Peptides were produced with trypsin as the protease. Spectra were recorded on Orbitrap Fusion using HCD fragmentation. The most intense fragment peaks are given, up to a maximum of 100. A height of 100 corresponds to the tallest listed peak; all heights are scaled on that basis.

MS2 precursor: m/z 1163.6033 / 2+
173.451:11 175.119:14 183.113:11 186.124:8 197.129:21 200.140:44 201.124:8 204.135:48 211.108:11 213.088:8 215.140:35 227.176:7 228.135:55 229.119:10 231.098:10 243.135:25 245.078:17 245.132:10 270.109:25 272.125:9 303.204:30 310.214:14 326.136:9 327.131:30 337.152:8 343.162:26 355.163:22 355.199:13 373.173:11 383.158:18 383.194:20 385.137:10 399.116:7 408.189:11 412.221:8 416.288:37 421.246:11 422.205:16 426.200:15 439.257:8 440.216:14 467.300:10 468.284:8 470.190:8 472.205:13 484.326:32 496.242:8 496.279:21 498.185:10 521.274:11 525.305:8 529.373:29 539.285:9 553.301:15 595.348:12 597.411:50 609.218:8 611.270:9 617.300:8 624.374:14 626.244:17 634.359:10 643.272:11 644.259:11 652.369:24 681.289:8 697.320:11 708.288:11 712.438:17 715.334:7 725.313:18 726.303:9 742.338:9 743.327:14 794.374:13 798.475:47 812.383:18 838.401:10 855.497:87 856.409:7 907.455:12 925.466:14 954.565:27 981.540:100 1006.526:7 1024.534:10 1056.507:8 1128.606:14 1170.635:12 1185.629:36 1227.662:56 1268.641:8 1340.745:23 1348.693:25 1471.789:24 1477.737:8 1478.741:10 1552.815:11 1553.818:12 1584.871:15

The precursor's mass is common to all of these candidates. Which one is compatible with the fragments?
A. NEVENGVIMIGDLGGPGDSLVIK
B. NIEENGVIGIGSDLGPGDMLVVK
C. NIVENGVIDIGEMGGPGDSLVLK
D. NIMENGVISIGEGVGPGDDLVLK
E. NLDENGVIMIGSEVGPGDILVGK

E - NLDENGVIMIGSEVGPGDILVGK.

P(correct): 0.99
Ions assigned: 204.14 -> y2; 303.20 -> y3; 416.29 -> y4; 529.37 -> y5; 798.48 -> y8; 855.50 -> y9; 954.57 -> y10; 1170.64 -> y12; 1227.66 -> y13; 1340.75 -> y14; 1471.79 -> y15; 1584.87 -> y16; 228.14 -> b2; 343.16 -> b3; 472.21 -> b4; 643.27 -> b6; 742.34 -> b7; 186.12 -> y2-18; 211.11 -> b2-17; 326.14 -> b3-17; 626.24 -> b6-17; 725.31 -> b7-17; 838.40 -> b8-17; 200.14 -> a2; 270.11 -> internal PGD; 327.13 -> internal GPGD; 373.17 -> internal GSEV; 383.19 -> internal EVGP; 496.28 -> internal PGDIL; 595.35 -> internal PGDILV